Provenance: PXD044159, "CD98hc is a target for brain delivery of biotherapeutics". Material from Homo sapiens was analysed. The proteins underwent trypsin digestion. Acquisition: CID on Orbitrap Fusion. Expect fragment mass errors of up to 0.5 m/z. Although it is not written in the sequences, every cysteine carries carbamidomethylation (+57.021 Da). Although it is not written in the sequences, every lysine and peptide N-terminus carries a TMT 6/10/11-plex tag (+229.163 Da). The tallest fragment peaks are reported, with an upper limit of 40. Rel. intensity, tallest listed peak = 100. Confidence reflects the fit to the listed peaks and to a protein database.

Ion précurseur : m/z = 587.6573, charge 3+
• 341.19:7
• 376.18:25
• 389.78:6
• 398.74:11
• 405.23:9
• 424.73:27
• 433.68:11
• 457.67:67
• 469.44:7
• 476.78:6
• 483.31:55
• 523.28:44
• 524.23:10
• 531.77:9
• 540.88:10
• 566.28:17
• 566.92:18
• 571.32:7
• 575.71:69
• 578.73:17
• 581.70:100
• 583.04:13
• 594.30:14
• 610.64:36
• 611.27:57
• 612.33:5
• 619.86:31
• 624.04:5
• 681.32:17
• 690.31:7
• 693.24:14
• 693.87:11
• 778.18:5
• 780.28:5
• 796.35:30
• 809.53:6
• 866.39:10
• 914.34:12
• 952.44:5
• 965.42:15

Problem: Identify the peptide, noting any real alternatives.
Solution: VAPNPTGVDSAM[Oxidation]K
Chance of being right: 0.99

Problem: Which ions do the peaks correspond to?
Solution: 376.18 [y1], 523.28 [y2], 594.30 [y3], 681.32 [y4], 341.19 [y4++], 796.35 [y5], 398.74 [y5++], 952.44 [y7], 476.78 [y7++], 575.71 [y9++], 611.27 [b4], 809.53 [b6], 405.23 [b6++], 866.39 [b7], 433.68 [b7++], 965.42 [b8], 483.31 [b8++], 540.88 [b9++], 619.86 [b11++], 693.24 [b12++], 566.92 [y9-H2O++], 690.31 [b5-H2O], 424.73 [b7-H2O++], 531.77 [b9-H2O++], 581.70 [prec-H2O+++], 524.23 [y2 isotope], 612.33 [b4 isotope]